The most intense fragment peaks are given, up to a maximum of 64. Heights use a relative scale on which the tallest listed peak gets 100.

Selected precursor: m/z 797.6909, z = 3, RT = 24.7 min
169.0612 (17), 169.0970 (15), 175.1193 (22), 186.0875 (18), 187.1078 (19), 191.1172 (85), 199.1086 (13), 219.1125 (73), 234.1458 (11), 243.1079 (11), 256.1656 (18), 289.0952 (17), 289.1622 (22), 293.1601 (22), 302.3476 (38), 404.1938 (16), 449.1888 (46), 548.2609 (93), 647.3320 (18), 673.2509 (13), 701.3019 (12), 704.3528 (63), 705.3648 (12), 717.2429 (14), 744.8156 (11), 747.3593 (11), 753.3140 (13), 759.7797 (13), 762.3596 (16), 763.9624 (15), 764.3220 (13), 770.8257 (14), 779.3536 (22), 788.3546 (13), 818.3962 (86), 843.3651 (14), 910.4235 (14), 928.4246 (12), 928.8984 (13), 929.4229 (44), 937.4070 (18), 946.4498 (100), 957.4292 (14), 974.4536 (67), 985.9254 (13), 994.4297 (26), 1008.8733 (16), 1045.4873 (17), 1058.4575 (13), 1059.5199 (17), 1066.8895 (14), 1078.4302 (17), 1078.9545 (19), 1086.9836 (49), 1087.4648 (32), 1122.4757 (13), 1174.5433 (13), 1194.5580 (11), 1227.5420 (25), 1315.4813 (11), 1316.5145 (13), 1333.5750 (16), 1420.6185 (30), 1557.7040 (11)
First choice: FAGQNGC[+57.0215]VHSNC[+57.0215]IQNGVVC[+57.0215]GGR 0.99
Modifications: carbamidomethylation on C7, carbamidomethylation on C12 and carbamidomethylation on C19
Molecular formula: C95H151N35O32S3
Calculated mass: 2390.0427 Da
Precursor mass error: +3.4 ppm
Intensity explained: 62%
Cleavages seen: 16 of 21
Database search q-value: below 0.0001
Precursor neutral mass: 2390.051 Da
Residues the ladder does not order: G3-Q4, G6-V8, N11-C12
Labelled peaks: 175.12 y(1)+, 289.16 y(3)+, 449.19 y(4)+, 548.26 y(5)+, 647.33 y(6)+, 704.35 y(7)+, 818.40 y(8)+, 946.45 y(9)+, 1059.52 y(10)+, 1420.62 y(13)+, 1557.70 y(14)+, 779.35 y(14)++, 937.41 y(17)++, 994.43 y(18)++, 1086.98 y(20)++, 1122.48 y(21)++, 219.11 b(2)+, 404.19 b(4)+, 1058.46 b(10)+, 929.42 y(9)-NH3+, 770.83 y(14)-NH3++, 928.42 y(17)-H2O++, 928.90 y(17)-NH3++, 985.93 y(18)-NH3++, 1315.48 b(12)-NH3+, 191.12 a(2)+, 186.09 internal-GQ, 243.11 internal-QN, 256.17 internal-GVV

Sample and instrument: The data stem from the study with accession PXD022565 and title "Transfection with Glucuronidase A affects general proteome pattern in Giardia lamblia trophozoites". Organism: Giardia duodenalis assemblage B. Proteins were proteolysed with trypsin. The instrument was Q Exactive HF, and the fragmentation method was HCD.